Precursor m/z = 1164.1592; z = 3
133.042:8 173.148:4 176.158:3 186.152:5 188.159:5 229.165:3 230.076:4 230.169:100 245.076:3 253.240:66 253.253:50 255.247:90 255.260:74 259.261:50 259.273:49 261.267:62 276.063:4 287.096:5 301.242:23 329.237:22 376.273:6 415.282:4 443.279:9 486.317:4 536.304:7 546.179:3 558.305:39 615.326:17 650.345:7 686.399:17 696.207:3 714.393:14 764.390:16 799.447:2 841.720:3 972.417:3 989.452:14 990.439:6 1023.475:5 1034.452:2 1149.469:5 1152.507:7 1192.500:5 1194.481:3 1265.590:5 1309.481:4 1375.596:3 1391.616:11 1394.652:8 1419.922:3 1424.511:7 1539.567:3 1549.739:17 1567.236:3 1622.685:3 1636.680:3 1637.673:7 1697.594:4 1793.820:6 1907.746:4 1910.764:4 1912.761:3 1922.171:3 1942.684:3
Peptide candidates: {"(+229.16)-VNDGVC(+57.02)DC(+57.02)C(+57.02)DGTDEDAGRIEC(+57.02)VNNC(+57.02)K(+229.16)": 0.99}
Modifications: a TMT 6/10/11-plex tag on the N-terminus, carbamidomethylation on C6, carbamidomethylation on C8, carbamidomethylation on C9, carbamidomethylation on C21, carbamidomethylation on C25 and a TMT 6/10/11-plex tag on K26
Chemical formula: C129[13C]8H222N40[15N]2O54S5
Calculated monoisotopic mass: 3489.4729 Da
Mass error: -4.9 ppm
Matched intensity: 33%
Bond coverage: 10 of 25
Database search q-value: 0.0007
Neutral mass: 3489.456 Da
Fragment ions: 376.273 (y1 +K(+229.16)); 536.304 (y2 +C(+57.02)); 650.345 (y3 +N); 764.390 (y4 +N); 329.237 (b1 +(+229.16)-V); 443.279 (b2 +N); 558.305 (b3 +D); 615.326 (b4 +G); 714.393 (b5 +V); 989.452 (b7 +C(+57.02)D); 972.417 (b7-17); 301.242 (a1); 415.282 (a2); 686.399 (a5); 287.096 (int(NDG)); 133.042 (C(cam) immonium); 230.169 (cleaved tag)

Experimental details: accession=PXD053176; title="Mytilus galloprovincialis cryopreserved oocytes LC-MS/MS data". Sample origin: Mytilus galloprovincialis. Conditions of this sample: material: oocytes; multiplexed conditions: seawater control, DMSO 1.5 M, ethylene glycol 1.5 M, each cryoprotectant with flash freezing or monitored slow freezing; fraction: 1. Proteolysis: trypsin. Instrument = LTQ Orbitrap Elite.